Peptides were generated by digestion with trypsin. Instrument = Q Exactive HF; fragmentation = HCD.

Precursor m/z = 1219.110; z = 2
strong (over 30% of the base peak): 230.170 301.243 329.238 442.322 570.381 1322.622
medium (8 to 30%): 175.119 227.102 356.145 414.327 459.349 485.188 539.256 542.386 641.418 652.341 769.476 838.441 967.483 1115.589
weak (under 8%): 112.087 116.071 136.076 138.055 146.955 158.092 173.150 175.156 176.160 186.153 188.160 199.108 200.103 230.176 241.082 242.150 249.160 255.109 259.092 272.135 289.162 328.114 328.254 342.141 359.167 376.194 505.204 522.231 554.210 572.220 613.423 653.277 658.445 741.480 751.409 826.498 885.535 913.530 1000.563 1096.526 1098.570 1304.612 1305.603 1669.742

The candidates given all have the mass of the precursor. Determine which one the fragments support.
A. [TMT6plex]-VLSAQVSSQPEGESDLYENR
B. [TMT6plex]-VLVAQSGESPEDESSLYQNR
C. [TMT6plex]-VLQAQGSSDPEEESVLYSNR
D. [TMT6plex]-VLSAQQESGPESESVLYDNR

Best fit: C
Series b and y, matched ions: 4 for A, 4 for B, 19 for C and 4 for D.

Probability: 0.99
Ions assigned: whole tag at 230.170 | b1+ at 329.238 | y11+ at 1322.622 | b3+ at 570.381 | a1+ at 301.243 | b2+ at 442.322 | b9+ at 1115.589 | b4+ at 641.418 | b5+ at 769.476 | y1+ at 175.119 | y7+ at 838.441 | a3+ at 542.386 | internal PEE at 356.145 | y8+ at 967.483 | internal PE at 227.102 | internal PEEE at 485.188 | y5+ at 652.341 | a2+ at 414.327 | y4+ at 539.256 | y3+ at 376.194 | y11-NH3+ at 1305.603 | y9+ at 1096.526 | y2-NH3+ at 272.135 | b6+ at 826.498 | y11-H2O+ at 1304.612 | y1-NH3+ at 158.092 | b7+ at 913.530 | a4+ at 613.423 | a5+ at 741.480 | y3-NH3+ at 359.167 | internal LQ at 242.150 | b9-NH3+ at 1098.570 | immonium Y at 136.076 | internal PE-CO at 199.108 | internal EE at 259.092 | y2+ at 289.162 | b8+ at 1000.563 | y6+ at 751.409 | internal EE-H2O at 241.082 | immonium R-NH3 at 112.087 | internal PEEES at 572.220 | y4-NH3+ at 522.231 | internal QA at 200.103 | a7+ at 885.535